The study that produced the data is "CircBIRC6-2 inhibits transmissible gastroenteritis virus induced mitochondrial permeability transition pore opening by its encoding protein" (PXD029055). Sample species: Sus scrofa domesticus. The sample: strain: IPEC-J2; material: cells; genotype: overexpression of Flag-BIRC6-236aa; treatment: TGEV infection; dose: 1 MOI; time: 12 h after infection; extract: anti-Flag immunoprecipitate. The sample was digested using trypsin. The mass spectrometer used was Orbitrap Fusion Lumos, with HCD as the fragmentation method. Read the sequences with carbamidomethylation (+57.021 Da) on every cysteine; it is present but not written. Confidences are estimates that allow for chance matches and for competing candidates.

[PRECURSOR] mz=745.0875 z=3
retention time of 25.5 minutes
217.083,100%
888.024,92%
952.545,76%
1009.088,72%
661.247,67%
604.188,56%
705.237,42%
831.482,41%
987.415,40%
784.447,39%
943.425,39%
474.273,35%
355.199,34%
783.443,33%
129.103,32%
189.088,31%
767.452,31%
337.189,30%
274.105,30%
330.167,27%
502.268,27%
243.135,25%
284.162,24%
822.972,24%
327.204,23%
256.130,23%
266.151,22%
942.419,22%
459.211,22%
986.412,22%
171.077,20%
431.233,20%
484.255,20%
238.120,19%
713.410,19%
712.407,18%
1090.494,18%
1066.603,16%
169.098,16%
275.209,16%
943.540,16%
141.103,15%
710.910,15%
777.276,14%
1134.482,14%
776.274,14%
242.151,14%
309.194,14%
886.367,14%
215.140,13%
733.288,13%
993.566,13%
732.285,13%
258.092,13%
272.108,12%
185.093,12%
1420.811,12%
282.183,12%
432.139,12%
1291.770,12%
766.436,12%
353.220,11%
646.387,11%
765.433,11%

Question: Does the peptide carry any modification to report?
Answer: No reportable modification.

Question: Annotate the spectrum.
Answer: y2 +KK 275.209, y8 993.566, y11 +GLK 1291.770, y11++ 646.387, y12 +E 1420.811, y12++ 710.910, y13++ +I 767.452, y14++ +Q 831.482, y15++ +L 888.024, y16++ +E 952.545, y17++ +L 1009.088, y18++ +D 1066.603, b2 +TD 217.083, b3 +L 330.167, b4 +E 459.211, y1-H2O 129.103, y14-NH3++ 822.972, y16-H2O++ 943.540, a2 189.088

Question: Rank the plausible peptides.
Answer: TDLELQIEGLKEELAYLKK
Estimated probability: 99%

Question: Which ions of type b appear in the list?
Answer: b2, b3 and b4.